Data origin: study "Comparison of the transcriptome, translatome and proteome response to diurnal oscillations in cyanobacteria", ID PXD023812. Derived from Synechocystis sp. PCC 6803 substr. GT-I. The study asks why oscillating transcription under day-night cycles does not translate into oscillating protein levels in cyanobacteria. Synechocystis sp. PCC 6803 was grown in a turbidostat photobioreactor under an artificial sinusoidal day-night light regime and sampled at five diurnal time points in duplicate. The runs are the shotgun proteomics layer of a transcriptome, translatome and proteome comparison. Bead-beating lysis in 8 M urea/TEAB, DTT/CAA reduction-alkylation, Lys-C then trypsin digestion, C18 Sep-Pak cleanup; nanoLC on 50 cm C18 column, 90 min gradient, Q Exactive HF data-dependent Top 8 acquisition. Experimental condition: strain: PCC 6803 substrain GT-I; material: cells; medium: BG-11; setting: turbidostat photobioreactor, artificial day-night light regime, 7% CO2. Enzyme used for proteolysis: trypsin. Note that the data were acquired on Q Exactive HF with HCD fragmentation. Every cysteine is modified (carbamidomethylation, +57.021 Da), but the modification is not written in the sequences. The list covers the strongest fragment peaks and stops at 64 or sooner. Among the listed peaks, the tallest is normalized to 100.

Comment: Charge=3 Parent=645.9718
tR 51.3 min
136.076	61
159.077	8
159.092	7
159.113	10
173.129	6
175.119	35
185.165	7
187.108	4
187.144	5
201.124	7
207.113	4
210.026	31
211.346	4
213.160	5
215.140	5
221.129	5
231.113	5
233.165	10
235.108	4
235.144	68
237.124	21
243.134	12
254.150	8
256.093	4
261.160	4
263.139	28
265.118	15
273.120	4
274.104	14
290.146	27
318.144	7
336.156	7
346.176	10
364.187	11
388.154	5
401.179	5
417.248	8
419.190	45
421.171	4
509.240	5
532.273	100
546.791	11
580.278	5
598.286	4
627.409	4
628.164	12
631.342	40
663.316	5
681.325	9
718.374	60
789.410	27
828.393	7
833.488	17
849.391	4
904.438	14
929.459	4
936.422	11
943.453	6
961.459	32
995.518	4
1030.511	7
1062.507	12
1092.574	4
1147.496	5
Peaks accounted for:
| m/z | ion |
|---|---|
| 136.076 | immonium Y |
| 159.077 | internal AS |
| 159.113 | internal SV-CO |
| 173.129 | internal VT-CO |
| 175.119 | y1 |
| 185.165 | internal VL-CO |
| 187.108 | internal SV |
| 201.124 | internal VT |
| 207.113 | internal YA-CO |
| 213.160 | internal VL |
| 215.140 | internal LE-CO |
| 235.108 | internal YA |
| 235.144 | a2 |
| 237.124 | internal TY-CO |
| 243.134 | internal LE |
| 256.093 | internal DAS-H2O |
| 263.139 | b2 |
| 265.118 | internal TY |
| 273.120 | y2-NH3 |
| 274.104 | internal DAS |
| 290.146 | y2 |
| 318.144 | internal TYA-H2O |
| 336.156 | internal TYA |
| 346.176 | b3-H2O |
| 364.187 | b3 |
| 401.179 | y3-H2O |
| 419.190 | y3 |
| 509.240 | b4-H2O |
| 532.273 | y4 |
| 580.278 | b5-H2O |
| 598.286 | b5 |
| 631.342 | y5 |
| 681.325 | b6-H2O |
| 718.374 | y6 |
| 789.410 | y7 |
| 828.393 | b7-H2O |
| 904.438 | y8 |
| 943.453 | y9-H2O |
| 961.459 | y9 |
| 1147.496 | b10 |
Proposed sequence: YVTYATFT(+27.99)GDASVLEDR
Assignment confidence: fair
Runners-up: YVTYAT(+27.99)FTGDASVLEDR, speculative
From protein: C-phycocyanin beta subunit (cpcB, Q54714)
Organism: Synechocystis sp.